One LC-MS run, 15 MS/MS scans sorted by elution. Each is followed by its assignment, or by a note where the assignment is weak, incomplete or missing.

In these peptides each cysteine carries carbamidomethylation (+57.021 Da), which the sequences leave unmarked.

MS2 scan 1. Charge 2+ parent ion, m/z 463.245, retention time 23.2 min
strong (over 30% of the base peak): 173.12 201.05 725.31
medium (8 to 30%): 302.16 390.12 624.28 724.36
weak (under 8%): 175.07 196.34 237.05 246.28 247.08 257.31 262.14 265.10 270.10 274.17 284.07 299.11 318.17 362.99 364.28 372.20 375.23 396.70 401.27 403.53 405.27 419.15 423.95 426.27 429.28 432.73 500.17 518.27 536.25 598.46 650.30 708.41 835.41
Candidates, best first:
1. TVTYAQSR (confidence 0.99)
Modified residues: none
Explained intensity: 80%
Marked peaks: a2 = 173.12, b2 = 201.05, y2 = 262.14, b3-H2O = 284.07, b3 = 302.16, y3 = 390.12, b5-H2O = 518.27, b5 = 536.25, y5 = 624.28, y6 = 725.31

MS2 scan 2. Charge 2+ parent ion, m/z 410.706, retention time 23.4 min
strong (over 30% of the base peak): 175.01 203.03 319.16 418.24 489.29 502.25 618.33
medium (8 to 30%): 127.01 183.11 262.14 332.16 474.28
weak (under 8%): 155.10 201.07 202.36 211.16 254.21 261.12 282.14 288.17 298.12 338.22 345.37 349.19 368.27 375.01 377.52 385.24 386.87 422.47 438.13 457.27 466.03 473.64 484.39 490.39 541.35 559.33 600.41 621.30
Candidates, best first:
1. AMEAVGSR (confidence 0.99)
Modified residues: none
Explained intensity: 80%
Marked peaks: a2 or y1 = 175.01, b2 = 203.03, y2 = 262.14, y3 = 319.16, b3 = 332.16, b4-H2O = 385.24, y4 = 418.24, a5 = 474.28, y5 = 489.29, y5 isotope = 490.39, b5 = 502.25, b6 = 559.33, y6-H2O = 600.41, y6 = 618.33

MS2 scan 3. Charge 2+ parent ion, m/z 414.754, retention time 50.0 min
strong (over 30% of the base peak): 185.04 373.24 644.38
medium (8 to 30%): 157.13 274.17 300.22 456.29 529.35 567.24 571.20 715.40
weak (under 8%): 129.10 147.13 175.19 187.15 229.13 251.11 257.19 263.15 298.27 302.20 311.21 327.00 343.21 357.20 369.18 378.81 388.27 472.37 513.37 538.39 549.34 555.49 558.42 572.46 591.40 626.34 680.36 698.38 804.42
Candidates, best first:
1. IADGVVVR (confidence 0.99)
Modified residues: none
Explained intensity: 66%
Marked peaks: a2 or y1-H2O = 157.13, y1 = 175.19, b2 = 185.04, y2-NH3 = 257.19, y2 = 274.17, b3 = 300.22, b4 = 357.20, y3 = 373.24, b5 = 456.29, y4 = 472.37, y5 = 529.35, y6 = 644.38, y7-NH3 = 698.38, y7 = 715.40

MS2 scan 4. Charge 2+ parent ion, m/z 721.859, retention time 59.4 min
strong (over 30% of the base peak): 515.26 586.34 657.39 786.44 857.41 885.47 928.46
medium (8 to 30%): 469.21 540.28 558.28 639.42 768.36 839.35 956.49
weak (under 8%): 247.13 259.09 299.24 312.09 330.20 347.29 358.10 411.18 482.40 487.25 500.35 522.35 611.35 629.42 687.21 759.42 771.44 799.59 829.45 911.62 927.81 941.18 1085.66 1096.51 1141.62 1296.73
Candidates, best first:
1. EVEEAVEAAPAAEK (confidence 0.99)
Modified residues: none
Explained intensity: 88%
Marked peaks: y2-NH3 = 259.09, y3 = 347.29, b3 = 358.10, b4-H2O = 469.21, b4 = 487.25, y5 = 515.26, b5-H2O = 540.28, b5 = 558.28, y6 = 586.34, a6 = 629.42, b6-H2O or y7-H2O = 639.42, y7 or b6 = 657.39, b7-H2O = 768.36, y8 = 786.44, a8 = 829.45, b8-H2O = 839.35, b8 = 857.41, y9 = 885.47, b9 = 928.46, y10 = 956.49, y11 = 1085.66, b11 = 1096.51

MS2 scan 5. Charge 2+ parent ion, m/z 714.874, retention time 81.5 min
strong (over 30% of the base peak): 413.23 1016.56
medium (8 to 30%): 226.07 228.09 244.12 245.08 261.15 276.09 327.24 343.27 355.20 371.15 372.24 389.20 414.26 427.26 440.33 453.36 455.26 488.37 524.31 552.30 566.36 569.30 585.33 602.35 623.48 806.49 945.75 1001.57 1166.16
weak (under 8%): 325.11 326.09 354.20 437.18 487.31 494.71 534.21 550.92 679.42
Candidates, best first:
1. AASPEETGPTVTIR (confidence 0.80)
2. EKMYAGQVLFSR (confidence 0.05)
The fragments do not clearly separate these candidates.
Marked peaks for the first candidate: b4 = 327.24, y3-H2O = 371.15, y3-NH3 or y7++ = 372.24, y3 = 389.20, y9++ = 487.31, y4 = 488.37, b6 = 585.33, y13++ = 679.42

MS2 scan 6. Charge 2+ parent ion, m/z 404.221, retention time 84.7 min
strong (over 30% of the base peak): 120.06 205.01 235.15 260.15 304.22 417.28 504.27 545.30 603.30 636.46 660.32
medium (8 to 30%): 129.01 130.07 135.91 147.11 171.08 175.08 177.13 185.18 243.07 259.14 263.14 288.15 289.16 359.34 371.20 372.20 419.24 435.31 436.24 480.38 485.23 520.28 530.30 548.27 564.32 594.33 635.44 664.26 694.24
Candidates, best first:
1. FGVDELK (confidence 0.99)
Modified residues: none
Explained intensity: 55%
Marked peaks: y1-H2O = 129.01, y1 = 147.11, a2 = 177.13, b2 = 205.01, y2 = 260.15, b3 = 304.22, y3-H2O = 371.20, y3-NH3 = 372.20, b4 = 419.24, y4 = 504.27, a5 = 520.28, b5-H2O = 530.30, b5 = 548.27, y5 = 603.30, y6 = 660.32

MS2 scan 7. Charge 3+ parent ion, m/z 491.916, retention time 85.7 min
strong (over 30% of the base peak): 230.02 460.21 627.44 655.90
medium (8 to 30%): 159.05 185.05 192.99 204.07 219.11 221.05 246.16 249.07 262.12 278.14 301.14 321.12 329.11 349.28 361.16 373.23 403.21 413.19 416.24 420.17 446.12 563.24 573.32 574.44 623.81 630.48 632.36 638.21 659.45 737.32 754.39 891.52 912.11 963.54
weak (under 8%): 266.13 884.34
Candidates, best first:
1. YGGAPHGGFGLGVER (confidence 0.99)
Modified residues: none
Explained intensity: 50%
Marked peaks: a2 = 192.99, b2 = 221.05, b3 = 278.14, a4 or b7++ = 321.12, b8++ or b4 = 349.28, y3 = 403.21, b5 or y9++ = 446.12, y4 = 460.21, y11++ = 563.24, y5 = 573.32, y13++ = 627.44, y6 = 630.48, y14++ = 655.90, b10-NH3 = 884.34, y9 = 891.52

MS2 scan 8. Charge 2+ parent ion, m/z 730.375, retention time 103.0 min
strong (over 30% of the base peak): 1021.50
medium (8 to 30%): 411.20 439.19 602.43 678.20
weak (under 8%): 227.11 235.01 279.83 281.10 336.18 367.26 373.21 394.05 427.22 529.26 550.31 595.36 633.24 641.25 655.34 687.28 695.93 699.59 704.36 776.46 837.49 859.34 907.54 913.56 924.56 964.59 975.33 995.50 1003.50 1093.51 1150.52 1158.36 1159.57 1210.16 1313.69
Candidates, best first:
1. MGLHPSEIVEGYK (confidence 0.99)
Modified residues: none
Explained intensity: 62%
Marked peaks: y3 = 367.26, a4 = 411.20, b4 = 439.19, y5 = 595.36, y8-NH3 = 907.54, y8 = 924.56, b9 = 964.59, y9-H2O = 1003.50, y9 = 1021.50, b10 = 1093.51, b11 = 1150.52, b12 = 1313.69

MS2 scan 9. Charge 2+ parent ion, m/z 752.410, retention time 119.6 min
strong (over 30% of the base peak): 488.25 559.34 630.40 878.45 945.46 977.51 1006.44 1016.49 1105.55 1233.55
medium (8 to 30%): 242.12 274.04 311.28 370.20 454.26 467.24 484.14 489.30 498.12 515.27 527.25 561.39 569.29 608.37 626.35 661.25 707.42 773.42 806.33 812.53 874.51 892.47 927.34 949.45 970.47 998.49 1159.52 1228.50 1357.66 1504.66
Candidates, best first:
1. AAQQGAVFTAAPMLK (confidence 0.99)
Modified residues: none
Explained intensity: 67%
Marked peaks: y2-H2O = 242.12, y4 = 488.25, b6 = 527.25, y5 = 559.34, b7-H2O or y12-H2O++ = 608.37, b7 = 626.35, y6 = 630.40, b8 = 773.42, b9 = 874.51, y8 = 878.45, b10 = 945.46, y9 = 977.51, b11-H2O = 998.49, b11 = 1016.49, y11 = 1105.55, y12 = 1233.55, b14 = 1357.66

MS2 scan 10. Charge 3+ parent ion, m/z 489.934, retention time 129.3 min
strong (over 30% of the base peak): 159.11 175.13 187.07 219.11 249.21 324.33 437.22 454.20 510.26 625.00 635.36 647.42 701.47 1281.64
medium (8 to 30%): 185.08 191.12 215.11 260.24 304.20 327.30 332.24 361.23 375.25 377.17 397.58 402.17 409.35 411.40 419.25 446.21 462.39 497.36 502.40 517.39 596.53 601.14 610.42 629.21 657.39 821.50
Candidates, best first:
1. VSPWHDVPLYVR (confidence 0.98)
Modified residues: none
Explained intensity: 45%
Marked peaks: immonium W = 159.11, y1 = 175.13, b2 = 187.07, y3++ = 219.11, b5++ = 304.20, y5++ = 324.33, b7-H2O++ = 402.17, b7++ = 411.40, y3-H2O = 419.25, y3 = 437.22, y5 or b11++ = 647.42, b7 = 821.50, y10 = 1281.64

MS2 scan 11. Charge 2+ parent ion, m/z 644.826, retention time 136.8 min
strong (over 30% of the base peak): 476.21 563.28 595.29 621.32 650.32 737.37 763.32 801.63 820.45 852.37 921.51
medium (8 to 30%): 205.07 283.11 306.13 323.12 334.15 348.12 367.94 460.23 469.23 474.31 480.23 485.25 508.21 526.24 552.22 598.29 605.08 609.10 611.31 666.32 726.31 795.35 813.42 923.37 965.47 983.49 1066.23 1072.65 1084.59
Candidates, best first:
1. GFYTGLSSGLMR (confidence 0.99)
Modified residues: none
Explained intensity: 62%
Marked peaks: b2 = 205.07, y2 = 306.13, b4 = 469.23, y4 = 476.21, b5-H2O = 508.21, b5 = 526.24, y5 = 563.28, a6 = 611.31, b6-H2O = 621.32, y6 = 650.32, b7 = 726.31, y7 = 763.32, b8-H2O = 795.35, b8 = 813.42, y8 = 820.45, b9-H2O = 852.37, y9 = 921.51, b10-H2O = 965.47, b10 = 983.49, y10 = 1084.59

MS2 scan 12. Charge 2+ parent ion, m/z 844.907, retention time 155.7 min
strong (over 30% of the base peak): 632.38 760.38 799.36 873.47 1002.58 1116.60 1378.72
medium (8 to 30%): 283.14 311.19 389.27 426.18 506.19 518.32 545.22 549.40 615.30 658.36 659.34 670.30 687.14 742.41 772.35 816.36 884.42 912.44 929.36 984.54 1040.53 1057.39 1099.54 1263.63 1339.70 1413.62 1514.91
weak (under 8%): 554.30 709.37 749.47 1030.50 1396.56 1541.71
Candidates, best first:
1. FYDFNEIQNEITR (confidence 0.99)
Modified residues: none
Explained intensity: 85%
Marked peaks: a2 = 283.14, b2 = 311.19, y3 = 389.27, b3 = 426.18, y4 = 518.32, a4 = 545.22, y5-NH3 = 615.30, y5 = 632.38, a5 = 659.34, b5-NH3 = 670.30, y6-H2O = 742.41, y6 = 760.38, b6-NH3 = 799.36, b6 = 816.36, y7 = 873.47, b7-NH3 = 912.44, b7 = 929.36, y8-H2O = 984.54, y8 = 1002.58, b8-NH3 = 1040.53, b8 = 1057.39, y9-NH3 = 1099.54, y9 = 1116.60, y10 = 1263.63, y11 = 1378.72, b11-NH3 = 1396.56, b11 = 1413.62, y12 = 1541.71

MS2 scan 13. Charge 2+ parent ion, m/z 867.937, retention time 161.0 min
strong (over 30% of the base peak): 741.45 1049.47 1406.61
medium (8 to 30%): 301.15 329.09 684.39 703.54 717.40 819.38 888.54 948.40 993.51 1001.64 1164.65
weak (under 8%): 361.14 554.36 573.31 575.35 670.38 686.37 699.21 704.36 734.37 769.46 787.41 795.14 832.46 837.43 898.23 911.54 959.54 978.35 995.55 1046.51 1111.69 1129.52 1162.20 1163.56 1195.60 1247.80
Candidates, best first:
1. ASAVPFLTEDEDVWR (confidence 0.90)
Modified residues: none
Explained intensity: 54%
Marked peaks: a4 = 301.15, b4 = 329.09, y2 = 361.14, b6 = 573.31, y4 = 575.35, b7 = 686.37, y5 = 704.36, b8-H2O = 769.46, b8 = 787.41, y6 = 819.38, y14++ = 832.46, a9 = 888.54, y7 = 948.40, y8 = 1049.47, y11 = 1406.61

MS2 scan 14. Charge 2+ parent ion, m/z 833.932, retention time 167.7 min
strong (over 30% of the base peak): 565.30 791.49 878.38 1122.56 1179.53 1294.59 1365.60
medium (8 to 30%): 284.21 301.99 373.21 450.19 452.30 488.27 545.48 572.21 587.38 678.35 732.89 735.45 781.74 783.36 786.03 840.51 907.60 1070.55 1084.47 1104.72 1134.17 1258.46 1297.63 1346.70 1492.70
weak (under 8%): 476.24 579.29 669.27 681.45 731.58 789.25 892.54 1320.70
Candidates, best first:
1. TTVADGPFSLLDTAMK (confidence 0.99)
Modified residues: none
Explained intensity: 71%
Marked peaks: b3-H2O = 284.21, b4 = 373.21, y4 = 450.19, b5 = 488.27, y5 = 565.30, y6 = 678.35, y14++ = 732.89, y15++ = 783.36, b8 = 789.25, y7 = 791.49, y8 = 878.38, b11-H2O = 1084.47, y10 = 1122.56, y11 = 1179.53, y12 = 1294.59, y13 = 1365.60, a15 = 1492.70

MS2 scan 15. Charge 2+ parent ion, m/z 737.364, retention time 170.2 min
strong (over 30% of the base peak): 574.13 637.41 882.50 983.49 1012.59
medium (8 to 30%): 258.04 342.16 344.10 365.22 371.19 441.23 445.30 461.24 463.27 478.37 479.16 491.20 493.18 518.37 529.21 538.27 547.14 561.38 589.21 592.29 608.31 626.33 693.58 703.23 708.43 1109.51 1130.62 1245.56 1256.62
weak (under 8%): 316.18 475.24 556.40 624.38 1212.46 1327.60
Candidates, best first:
1. LDDFTFPCLFAK (confidence 0.98)
Modified residues: only the fixed ones
Explained intensity: 54%
Marked peaks: a3 = 316.18, b3 = 344.10, y3 = 365.22, y4-NH3 = 461.24, a4 = 463.27, y4 = 478.37, b4 = 491.20, b5-H2O = 574.13, b5 = 592.29, y7 = 882.50, y8 = 983.49, b9 = 1109.51, y9 = 1130.62, y10 = 1245.56, b10 = 1256.62, b11 = 1327.60

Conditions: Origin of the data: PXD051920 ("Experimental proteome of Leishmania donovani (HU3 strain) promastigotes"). In terms of species, the sample is from Leishmania donovani. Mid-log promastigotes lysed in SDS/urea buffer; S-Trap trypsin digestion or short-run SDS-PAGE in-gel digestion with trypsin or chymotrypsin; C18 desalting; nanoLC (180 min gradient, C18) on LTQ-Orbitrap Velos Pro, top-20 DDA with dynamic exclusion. Conditions of this sample: strain: HU3; material: promastigote cells; time: mid-logarithmic growth phase; medium: RPMI with 10% fetal bovine serum and hemin. The protease used was trypsin. Spectrometer: LTQ Orbitrap Velos. Fragments were measured at unit resolution, so match them within 0.5 m/z.